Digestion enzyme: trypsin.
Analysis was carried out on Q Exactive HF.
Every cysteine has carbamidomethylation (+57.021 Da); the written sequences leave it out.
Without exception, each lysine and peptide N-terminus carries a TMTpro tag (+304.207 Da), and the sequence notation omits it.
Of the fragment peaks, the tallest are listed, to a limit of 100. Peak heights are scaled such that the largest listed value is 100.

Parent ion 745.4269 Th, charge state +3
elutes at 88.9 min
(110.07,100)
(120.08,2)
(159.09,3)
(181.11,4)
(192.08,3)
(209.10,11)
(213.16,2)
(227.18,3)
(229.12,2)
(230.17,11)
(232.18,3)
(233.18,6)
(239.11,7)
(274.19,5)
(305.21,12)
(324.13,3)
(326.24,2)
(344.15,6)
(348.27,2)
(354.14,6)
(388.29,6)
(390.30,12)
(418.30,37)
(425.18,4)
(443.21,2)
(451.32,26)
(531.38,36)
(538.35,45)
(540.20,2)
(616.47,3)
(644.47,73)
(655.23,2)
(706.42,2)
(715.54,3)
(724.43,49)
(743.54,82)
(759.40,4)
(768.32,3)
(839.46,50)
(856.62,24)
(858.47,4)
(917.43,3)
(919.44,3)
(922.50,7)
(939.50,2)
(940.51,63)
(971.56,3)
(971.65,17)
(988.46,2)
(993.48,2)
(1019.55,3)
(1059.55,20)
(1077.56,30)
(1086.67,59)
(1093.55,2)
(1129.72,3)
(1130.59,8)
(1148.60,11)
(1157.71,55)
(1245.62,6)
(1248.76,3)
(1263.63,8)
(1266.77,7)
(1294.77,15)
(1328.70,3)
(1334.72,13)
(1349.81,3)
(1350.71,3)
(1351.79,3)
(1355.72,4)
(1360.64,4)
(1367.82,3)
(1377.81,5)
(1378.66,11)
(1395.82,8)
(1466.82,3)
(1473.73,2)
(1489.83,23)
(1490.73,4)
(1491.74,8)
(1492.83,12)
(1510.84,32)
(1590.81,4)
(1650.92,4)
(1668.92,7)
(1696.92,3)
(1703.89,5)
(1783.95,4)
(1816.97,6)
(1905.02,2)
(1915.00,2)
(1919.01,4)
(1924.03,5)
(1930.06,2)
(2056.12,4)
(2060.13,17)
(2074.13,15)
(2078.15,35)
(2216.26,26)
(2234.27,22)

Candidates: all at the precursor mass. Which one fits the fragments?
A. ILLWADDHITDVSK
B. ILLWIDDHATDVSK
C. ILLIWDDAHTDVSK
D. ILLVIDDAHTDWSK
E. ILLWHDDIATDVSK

Answer: D
Per candidate, the matched b and y ions number 10 for A, 10 for B, 10 for C, 26 for D and 10 for E.

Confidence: 99%
Ions assigned:
immonium H: 110.07
immonium W: 159.09
int AH-CO: 181.11
int AH: 209.10
int LV: 213.16
int LL: 227.18
int ID: 229.12
int HT: 239.11
cleaved tag: 305.21
int DAH: 324.13
int LLV: 326.24
int IDD: 344.15
int HTD: 354.14
a1: 390.30
b1: 418.30
int DAHT: 425.18
int VIDD: 443.21
y1: 451.32
b2: 531.38
y2: 538.35
a3: 616.47
b3: 644.47
y3-H2O: 706.42
a4: 715.54
y3: 724.43
b4: 743.54
y4: 839.46
b5: 856.62
y5-H2O: 922.50
y5: 940.51
b6: 971.65
y6-H2O: 1059.55
y6: 1077.56
b7: 1086.67
a8: 1129.72
y7-H2O: 1130.59
y7: 1148.60
b8: 1157.71
y8-H2O: 1245.62
y8: 1263.63
a9: 1266.77
b9: 1294.77
y9-H2O: 1360.64
a10: 1367.82
b10-H2O: 1377.81
y9: 1378.66
b10: 1395.82
y10-H2O: 1473.73
y10: 1491.74
b11-H2O: 1492.83
b11: 1510.84
y11: 1590.81
a12: 1668.92
b12: 1696.92
y12: 1703.89
b13: 1783.95
y13: 1816.97
precursor: 2234.27